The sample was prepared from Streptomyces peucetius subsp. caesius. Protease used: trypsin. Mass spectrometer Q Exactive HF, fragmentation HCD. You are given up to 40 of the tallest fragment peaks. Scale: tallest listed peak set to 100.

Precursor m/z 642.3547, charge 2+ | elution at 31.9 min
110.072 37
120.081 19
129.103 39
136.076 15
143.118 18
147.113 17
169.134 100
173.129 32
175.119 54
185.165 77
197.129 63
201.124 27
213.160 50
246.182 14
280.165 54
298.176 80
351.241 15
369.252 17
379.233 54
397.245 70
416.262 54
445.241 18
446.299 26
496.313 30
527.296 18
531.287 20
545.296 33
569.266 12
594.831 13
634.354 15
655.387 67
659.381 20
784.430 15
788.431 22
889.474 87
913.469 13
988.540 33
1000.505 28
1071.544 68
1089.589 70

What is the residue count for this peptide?
12 residues in total.

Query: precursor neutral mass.
1282.695 Da, where the mass equals 2 times (m/z − 1.00728).

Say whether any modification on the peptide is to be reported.
The answer is no.

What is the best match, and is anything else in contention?
LVASEEPQAALR [very high]

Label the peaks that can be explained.
y1 = 175.119, a2 = 185.165, b2 = 213.160, y6 = 655.387, y7 = 784.430, y8 = 913.469, y9 = 1000.505, y10 = 1071.544